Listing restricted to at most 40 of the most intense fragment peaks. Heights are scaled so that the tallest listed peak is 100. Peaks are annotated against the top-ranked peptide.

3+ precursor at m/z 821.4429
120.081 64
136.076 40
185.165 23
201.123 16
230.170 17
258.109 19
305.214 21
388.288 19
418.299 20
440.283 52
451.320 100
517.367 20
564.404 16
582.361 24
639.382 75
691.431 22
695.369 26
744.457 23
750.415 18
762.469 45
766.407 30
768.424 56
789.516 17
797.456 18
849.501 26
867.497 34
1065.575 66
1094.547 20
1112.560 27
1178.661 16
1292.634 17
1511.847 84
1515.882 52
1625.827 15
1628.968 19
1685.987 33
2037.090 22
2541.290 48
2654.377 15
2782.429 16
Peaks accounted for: 185.165 is a2; 305.214 is tag ion; 451.320 is y1; 582.361 is y2; 639.382 is y3; 750.415 is y4-H2O; 768.424 is y4; 867.497 is y5; 1094.547 is b11-H2O; 1112.560 is b11
Candidates, best first:
1) VIQGDGVDINTLQEIVEGMK[TMTpro], probability 90%
PTMs: a TMTpro tag on K20 | Elemental formula: C100[13C]7H181N25[15N]2O36S | Calculated monoisotopic mass: 2461.3059 Da | Share of listed intensity explained: 31% | Bonds covered: 6 of 19 | Protein: Nicotinamide phosphoribosyltransferase (Nampt, Q80Z29) | Species: Rattus norvegicus | Order not shown by the fragments: V1-T11, L12-I15

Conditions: Organism(s): Rattus norvegicus. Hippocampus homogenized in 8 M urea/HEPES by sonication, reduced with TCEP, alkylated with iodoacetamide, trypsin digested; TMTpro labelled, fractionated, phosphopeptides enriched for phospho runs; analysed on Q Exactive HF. Conditions of this sample: material: hippocampus; time: young adult (8 weeks old at start); tmt mix: ethanol gavage and water gavage rats; fraction: 22. Protein digestion was performed with trypsin. Instrument | Q Exactive HF.